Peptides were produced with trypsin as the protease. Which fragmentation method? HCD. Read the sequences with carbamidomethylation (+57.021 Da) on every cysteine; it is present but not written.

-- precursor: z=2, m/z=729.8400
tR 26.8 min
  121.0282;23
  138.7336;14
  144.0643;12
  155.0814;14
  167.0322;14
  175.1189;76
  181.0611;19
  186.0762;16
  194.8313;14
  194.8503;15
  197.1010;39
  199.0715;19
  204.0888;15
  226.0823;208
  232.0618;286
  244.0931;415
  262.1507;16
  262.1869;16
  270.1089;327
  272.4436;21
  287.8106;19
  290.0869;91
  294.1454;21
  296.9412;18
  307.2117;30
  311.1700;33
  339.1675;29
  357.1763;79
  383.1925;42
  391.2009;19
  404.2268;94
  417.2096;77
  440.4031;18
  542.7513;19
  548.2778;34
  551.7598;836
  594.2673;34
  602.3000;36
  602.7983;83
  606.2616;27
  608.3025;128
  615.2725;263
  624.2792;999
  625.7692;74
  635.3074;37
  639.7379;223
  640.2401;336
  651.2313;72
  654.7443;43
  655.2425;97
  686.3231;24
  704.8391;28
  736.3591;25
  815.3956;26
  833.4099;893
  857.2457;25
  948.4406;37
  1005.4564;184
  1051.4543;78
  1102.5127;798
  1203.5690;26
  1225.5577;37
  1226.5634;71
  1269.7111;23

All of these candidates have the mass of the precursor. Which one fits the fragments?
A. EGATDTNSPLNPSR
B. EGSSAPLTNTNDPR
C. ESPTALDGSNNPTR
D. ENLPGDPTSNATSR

D

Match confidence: high, 90%
Fragment annotation: 833.4099: y8; 551.7598: y11(2+); 1102.5127: y11; 244.0931: b2; 270.1089: PGD internal; 226.0823: b2-H2O; 1005.4564: y10; 608.3025: y12(2+); 357.1763: b3; 417.2096: y8(2+); 175.1189: y1; 383.1925: LPGD internal; 948.4406: y9; 635.3074: y6; 548.2778: y5; 339.1675: b3-H2O; 815.3956: y8-H2O; 736.3591: y7; 542.7513: y11-H2O(2+); 262.1507: y2; 155.0814: PG internal